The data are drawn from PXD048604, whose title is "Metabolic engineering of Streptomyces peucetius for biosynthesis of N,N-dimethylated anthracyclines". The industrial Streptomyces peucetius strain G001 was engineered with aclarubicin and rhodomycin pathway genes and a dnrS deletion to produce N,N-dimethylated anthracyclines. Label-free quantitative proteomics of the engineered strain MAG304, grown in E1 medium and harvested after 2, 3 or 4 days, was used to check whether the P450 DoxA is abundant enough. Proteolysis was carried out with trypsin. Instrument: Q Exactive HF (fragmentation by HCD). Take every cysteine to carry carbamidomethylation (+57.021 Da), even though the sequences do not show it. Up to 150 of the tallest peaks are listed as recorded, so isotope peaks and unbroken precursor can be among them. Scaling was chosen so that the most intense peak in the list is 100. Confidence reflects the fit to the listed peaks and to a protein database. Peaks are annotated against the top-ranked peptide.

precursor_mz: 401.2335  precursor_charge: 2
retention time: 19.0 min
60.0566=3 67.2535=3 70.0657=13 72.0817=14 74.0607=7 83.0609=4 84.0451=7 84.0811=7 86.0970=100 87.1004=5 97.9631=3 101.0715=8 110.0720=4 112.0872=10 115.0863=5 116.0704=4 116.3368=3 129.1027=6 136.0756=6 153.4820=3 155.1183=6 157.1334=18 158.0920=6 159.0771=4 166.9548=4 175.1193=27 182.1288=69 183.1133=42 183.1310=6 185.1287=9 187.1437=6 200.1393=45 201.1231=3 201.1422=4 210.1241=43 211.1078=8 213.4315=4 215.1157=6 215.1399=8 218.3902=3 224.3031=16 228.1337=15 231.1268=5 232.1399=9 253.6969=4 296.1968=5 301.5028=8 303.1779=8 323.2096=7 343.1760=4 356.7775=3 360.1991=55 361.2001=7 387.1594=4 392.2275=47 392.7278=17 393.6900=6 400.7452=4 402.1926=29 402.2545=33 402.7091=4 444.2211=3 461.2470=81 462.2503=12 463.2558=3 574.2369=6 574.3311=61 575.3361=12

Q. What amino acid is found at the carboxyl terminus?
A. R, that is, arginine.

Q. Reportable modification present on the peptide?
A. No reportable modification.

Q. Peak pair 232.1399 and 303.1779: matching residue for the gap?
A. With a residue mass of 71.0371, alanine (A) matches the gap of 71.0380.

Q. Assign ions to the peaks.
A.
| m/z | ion |
|---|---|
| 175.1193 | y1 +R |
| 232.1399 | y2 +G |
| 303.1779 | y3 +A |
| 360.1991 | y4 +G |
| 461.2470 | y5 +T |
| 231.1268 | y5^2 |
| 574.3311 | y6 +I |
| 228.1337 | b2 +QV |
| 158.0920 | y1-17 |
| 215.1157 | y2-17 |
| 343.1760 | y4-17 |
| 444.2211 | y5-17 |
| 210.1241 | b2-18 |
| 211.1078 | b2-17 |
| 323.2096 | b3-18 |
| 101.0715 | a1 |
| 200.1393 | a2 |
| 392.2275 | parent-18^2 |
| 159.0771 | internal TG |
| 187.1437 | internal IT-28 |
| 215.1399 | internal IT |
| 72.0817 | Imm-V |
| 74.0607 | Imm-T |
| 84.0451 | Imm-Q-17 |
| 86.0970 | Imm-L/I |
| 112.0872 | Imm-R-17 |
| 87.1004 | Imm-L/I+i |
| 201.1422 | a2+i |
| 361.2001 | y4+i |
| 392.7278 | parent-18^2+i |
| 462.2503 | y5+i |
| 463.2558 | y5+2i |
| 575.3361 | y6+i |

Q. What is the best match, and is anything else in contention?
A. QVITGAGR [firm]

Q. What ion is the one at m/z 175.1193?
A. You are looking at y1 at m/z 175.1193, which corresponds to the last residue (R), charge 1+.

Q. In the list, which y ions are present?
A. y1, y2, y3, y4, y5 and y6.

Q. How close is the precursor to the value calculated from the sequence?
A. Expected m/z 401.2325; deviation +2.5 ppm.